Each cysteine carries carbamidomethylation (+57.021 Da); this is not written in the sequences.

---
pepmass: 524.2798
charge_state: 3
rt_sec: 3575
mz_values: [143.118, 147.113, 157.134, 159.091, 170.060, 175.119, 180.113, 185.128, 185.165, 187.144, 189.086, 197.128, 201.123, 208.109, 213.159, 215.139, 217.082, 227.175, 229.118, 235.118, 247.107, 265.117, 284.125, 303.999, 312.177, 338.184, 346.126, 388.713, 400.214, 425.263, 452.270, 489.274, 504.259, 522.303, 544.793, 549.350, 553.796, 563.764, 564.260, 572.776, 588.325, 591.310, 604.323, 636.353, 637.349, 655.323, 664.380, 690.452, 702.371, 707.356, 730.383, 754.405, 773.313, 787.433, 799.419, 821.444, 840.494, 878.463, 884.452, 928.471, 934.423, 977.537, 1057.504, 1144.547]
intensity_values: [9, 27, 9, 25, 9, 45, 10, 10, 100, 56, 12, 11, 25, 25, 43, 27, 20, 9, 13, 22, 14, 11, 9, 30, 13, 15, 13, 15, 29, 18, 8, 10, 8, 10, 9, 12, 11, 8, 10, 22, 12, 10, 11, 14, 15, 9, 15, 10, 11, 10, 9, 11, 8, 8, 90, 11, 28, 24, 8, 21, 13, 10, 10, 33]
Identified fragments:
175.12	y1
185.17	a2
187.14	int(LT-CO)
189.09	int(SE-CO)
197.13	int(LT-H2O)
201.12	int(LS)
213.16	b2
215.14	int(LT)
217.08	int(SE)
312.18	y2
346.13	int(SEE)
400.21	y6²⁺
425.26	y3
563.76	y9-H2O²⁺
564.26	y9-NH3²⁺
572.78	y9²⁺
588.33	y4
702.37	y5
754.41	b7-H2O
799.42	y6
928.47	y7
1057.50	y8
1144.55	y9
Top candidate: VLTLSEEPNYLHR (confidence 99%)
Molecular formula: C70H111N19O22; Monoisotopic mass: 1569.8151 Da; Backbone bonds with an ion: 10 of 12; Source protein: Phosphatase PP2A regulatory subunit A/Splicing factor 3B subunit 1-like HEAT repeat domain-containing protein (LOC132344360, A0AAA9T9R0); Protein positions: 486-498; Protein's organism: Bos taurus; Observed mass: 1569.818 Da; Stretches of unproven order: V1-L2, T3-L4

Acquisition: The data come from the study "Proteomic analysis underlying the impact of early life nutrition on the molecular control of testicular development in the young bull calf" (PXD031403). The sample material stems from Bos taurus. Sample conditions: material: testes parenchyma. Proteolysis: trypsin. Acquired on Q Exactive with HCD.